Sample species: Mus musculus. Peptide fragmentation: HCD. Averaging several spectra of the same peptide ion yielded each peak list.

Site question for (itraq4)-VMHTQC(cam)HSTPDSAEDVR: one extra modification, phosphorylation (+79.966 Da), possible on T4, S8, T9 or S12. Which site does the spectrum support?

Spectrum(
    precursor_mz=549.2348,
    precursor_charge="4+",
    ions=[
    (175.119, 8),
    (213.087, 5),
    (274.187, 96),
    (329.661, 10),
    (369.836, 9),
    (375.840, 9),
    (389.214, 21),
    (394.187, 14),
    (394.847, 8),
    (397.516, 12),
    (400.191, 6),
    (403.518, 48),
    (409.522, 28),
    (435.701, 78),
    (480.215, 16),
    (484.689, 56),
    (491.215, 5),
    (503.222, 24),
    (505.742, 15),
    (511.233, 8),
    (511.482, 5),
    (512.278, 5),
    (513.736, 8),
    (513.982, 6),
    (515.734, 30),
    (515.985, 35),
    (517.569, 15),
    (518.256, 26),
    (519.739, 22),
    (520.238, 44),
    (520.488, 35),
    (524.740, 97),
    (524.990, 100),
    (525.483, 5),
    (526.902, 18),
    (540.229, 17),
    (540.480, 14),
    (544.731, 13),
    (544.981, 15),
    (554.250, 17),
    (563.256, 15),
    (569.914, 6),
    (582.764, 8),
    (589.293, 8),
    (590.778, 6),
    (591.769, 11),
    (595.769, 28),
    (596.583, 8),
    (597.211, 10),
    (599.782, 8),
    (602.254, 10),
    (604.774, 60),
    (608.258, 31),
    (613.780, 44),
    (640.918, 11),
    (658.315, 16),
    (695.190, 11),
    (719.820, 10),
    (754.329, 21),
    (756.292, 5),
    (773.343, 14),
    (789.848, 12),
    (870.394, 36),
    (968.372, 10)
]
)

S12 fits b9+++ at 409.522, y8++ at 484.689 and b9++ at 613.780; the alternative, T9, fails to. Agreement with b9+++ at 409.522, y8++ at 484.689 and b9++ at 613.780 is found for S12 but not for S8. The fragment evidence, b9+++ at 409.522, y8++ at 484.689 and b9++ at 613.780, agrees with S12 but not with T4. Site = S12; peptide = (itraq4)-VMHTQC(cam)HSTPDS(ph)AEDVR.

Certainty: 0.99
Labelled peaks: y1 = 175.12, internal PD = 213.09, y2 = 274.19, y6-H3PO4++ = 329.66, b8+++ = 375.84, y3 = 389.21, b9+++ = 409.52, y8-H3PO4++ = 435.70, b11+++ = 480.22, y8++ = 484.69, b3 = 512.28, y4 = 518.26, b7++ = 519.74, parent-H3PO4++++ = 524.74, parent-H3PO4++++ isotope = 524.99, parent-H2O++++ = 544.73, parent-NH3++++ = 544.98, b8-H2O++ = 554.25, b8++ = 563.26, y5 = 589.29, b9-H2O++ = 604.77, b9++ = 613.78, b15+++ = 640.92, y6-H3PO4 = 658.32, internal PDS(ph)AED = 695.19, b11++ = 719.82, b12-H3PO4++ = 754.33, y6 = 756.29, y7-H3PO4 = 773.34, b13-H3PO4++ = 789.85, y8-H3PO4 = 870.39, y8 = 968.37